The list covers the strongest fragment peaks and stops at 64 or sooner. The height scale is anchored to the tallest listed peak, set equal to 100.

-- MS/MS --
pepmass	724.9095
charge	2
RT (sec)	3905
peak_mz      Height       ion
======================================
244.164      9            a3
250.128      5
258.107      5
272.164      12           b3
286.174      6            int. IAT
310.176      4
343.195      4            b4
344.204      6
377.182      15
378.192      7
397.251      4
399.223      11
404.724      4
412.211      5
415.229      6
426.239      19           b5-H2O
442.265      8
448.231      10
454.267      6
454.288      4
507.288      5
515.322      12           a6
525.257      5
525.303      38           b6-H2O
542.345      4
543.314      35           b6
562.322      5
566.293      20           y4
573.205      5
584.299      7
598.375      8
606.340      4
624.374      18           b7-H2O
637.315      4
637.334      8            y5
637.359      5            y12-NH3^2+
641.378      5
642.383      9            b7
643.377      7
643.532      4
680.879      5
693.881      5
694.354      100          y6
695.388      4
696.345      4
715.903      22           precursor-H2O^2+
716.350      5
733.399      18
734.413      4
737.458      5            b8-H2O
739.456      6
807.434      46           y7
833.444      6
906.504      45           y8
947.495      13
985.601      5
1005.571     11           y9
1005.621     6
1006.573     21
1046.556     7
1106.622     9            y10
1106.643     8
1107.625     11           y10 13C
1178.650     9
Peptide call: TGIATVVLGAYDLR
Probability correct: 99%
Mods: none; Backbone bonds with an ion: 8 of 13; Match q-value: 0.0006; Protein: Azurocidin (AZU1, A0AAA9RU90); Location: 280-293; Neutral mass: 1447.804 Da; Termini: one end was not made by the enzyme; Order not fixed by the main ion series: T1-I3, Y11-R14

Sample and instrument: The sample was sourced from Bos taurus. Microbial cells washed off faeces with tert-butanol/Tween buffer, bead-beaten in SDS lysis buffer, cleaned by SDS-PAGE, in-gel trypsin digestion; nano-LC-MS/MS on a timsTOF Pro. Conditions of this sample: material: feces; setting: rewilded free-ranging herd, forest and coastal foraging; extract: microbial cell protein, in-gel tryptic digest. The digest was prepared with trypsin. For these measurements the instrument was timsTOF Pro.